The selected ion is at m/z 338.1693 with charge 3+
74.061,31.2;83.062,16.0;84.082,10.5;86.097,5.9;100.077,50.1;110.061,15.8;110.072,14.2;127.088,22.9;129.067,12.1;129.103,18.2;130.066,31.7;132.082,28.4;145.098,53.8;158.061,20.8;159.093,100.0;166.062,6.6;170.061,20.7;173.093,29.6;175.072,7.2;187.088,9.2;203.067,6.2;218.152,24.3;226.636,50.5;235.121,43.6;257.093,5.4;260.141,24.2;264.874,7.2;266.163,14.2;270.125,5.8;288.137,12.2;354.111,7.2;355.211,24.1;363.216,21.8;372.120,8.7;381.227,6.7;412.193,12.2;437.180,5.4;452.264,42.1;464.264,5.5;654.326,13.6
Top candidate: ATWSDPHKA
Probability correct: 99%
Precursor error: +8.6 ppm | Matched intensity: 65% | Bond coverage: 5 of 8 | From protein: L-xylulose reductase (DCXR, Q7Z4W1) | Protein's organism: Homo sapiens | Precursor neutral mass: 1011.486 Da | Residues the ladder does not order: A1-T2, S4-D5, K8-A9
Assignments:
159.093: W immonium
145.098: a2
226.636: y4 2+
235.121: int(PH)
452.264: y4
74.061: T immonium
173.093: b2
218.152: y2
260.141: int(TW-CO)
355.211: y3
363.216: int(PHK)
266.163: int(HK)
110.072: H immonium
654.326: y6
288.137: int(TW)
412.193: y7-NH3 2+
84.082: K-NH3 immonium
175.072: int(SD-CO)
203.067: int(SD)
270.125: int(TW-H2O)
437.180: int(SDPH)

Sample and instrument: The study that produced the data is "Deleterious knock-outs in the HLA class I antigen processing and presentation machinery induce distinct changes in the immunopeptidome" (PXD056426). The sample was obtained from Homo sapiens. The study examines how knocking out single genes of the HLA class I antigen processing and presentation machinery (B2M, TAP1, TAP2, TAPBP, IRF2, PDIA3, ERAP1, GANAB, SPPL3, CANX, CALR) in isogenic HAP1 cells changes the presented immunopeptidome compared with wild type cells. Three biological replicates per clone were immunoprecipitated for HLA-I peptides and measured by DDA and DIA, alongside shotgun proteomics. Recorded for this sample: strain: HAP1; material: cultured cells; extract: HLA class I immunopeptides (W6/32 immunoprecipitation). Undigested sample; no protease applied. Instrument: Q Exactive HF (fragmentation by HCD).